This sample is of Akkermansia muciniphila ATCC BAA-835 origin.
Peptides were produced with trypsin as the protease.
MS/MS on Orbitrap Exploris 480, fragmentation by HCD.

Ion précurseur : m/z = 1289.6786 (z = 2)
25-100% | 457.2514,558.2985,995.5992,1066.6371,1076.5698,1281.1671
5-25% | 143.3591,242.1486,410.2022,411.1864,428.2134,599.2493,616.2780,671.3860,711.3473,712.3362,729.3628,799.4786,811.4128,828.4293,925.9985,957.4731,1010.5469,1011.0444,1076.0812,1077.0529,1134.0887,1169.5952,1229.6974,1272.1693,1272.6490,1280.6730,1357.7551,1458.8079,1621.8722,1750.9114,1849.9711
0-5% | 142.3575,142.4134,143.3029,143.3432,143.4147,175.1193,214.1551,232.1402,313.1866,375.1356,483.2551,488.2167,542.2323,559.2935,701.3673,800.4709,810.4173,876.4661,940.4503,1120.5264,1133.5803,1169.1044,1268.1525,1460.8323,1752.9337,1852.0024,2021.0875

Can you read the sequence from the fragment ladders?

Charge 2+ and m/z 1289.6786 put the neutral mass of the precursor at 2577.343 Da.

The y series goes from the C-terminus, and its starting value is water plus a proton (19.018):
y1 175.1193: +156.1015 = R
y2 232.1402: +57.0209 = G
y4 457.2514: +225.1112 = a gap (could be P + Q, in either order)
y5 558.2985: +101.0471 = T
y6 671.3860: +113.0875 = L/I
y7 799.4786: +128.0926 = K
y9 995.5992: +196.1206 = a gap (could be P + V, in either order)
y10 1066.6371: +71.0379 = A
y11 1229.6974: +163.0603 = Y
y12 1357.7551: +128.0577 = Q
y13 1458.8079: +101.0528 = T
y14 1621.8722: +163.0643 = Y
y15 1750.9114: +129.0392 = E
y16 1849.9711: +99.0597 = V
Last y ion to whole peptide (MH+): 728.38 = residues not identified by this step

From a start of one proton (1.007), the b ions read from the N-terminal end:
b2 242.1486: +241.1413 = a gap (could be L/I + Q, in either order)
b3 313.1866: +71.0380 = A
b4 428.2134: +115.0268 = D
b6 616.2780: +188.0646 = a gap (could be G + M, or S + T, in either order)
b7 729.3628: +113.0848 = L/I
b8 828.4293: +99.0665 = V
b9 957.4731: +129.0438 = E
b10 1120.5264: +163.0533 = Y

Putting the steps together: [241.1413 Da]AD[188.0646 Da]LVEYTQYA[196.1206 Da]KLT[225.1112 Da]GR. This is not a full sequence. L is written for L/I.

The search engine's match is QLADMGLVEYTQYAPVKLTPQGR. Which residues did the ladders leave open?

- QL: calculated 241.143, observed 241.1413
- MG: calculated 188.062, observed 188.0646
- PV: calculated 196.121, observed 196.1206
- PQ: calculated 225.111, observed 225.1112
Calculated mass 2577.326 Da; observed 2577.343 Da.

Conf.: 99%
Peak annotations: 175.1193 is y1+ | 232.1402 is y2+ | 457.2514 is y4+ | 558.2985 is y5+ | 671.3860 is y6+ | 799.4786 is y7+ | 995.5992 is y9+ | 1066.6371 is y10+ | 1229.6974 is y11+ | 1357.7551 is y12+ | 1458.8079 is y13+ | 1621.8722 is y14+ | 1750.9114 is y15+ | 1849.9711 is y16+ | 1010.5469 is y18++ | 1133.5803 is y20++ | 1169.1044 is y21++ | 242.1486 is b2+ | 313.1866 is b3+ | 428.2134 is b4+ | 616.2780 is b6+ | 729.3628 is b7+ | 828.4293 is b8+ | 957.4731 is b9+ | 1120.5264 is b10+ | 410.2022 is b4-H2O+ | 411.1864 is b4-NH3+ | 542.2323 is b5-NH3+ | 599.2493 is b6-NH3+ | 711.3473 is b7-H2O+ | 712.3362 is b7-NH3+ | 810.4173 is b8-H2O+ | 940.4503 is b9-NH3+ | 214.1551 is a2+ | 701.3673 is a7+ | 1280.6730 is parent-H2O++ | 1281.1671 is parent-NH3++ | 375.1356 is internal ADMG | 1011.0444 is y18++ isotope | 1134.0887 is y20++ isotope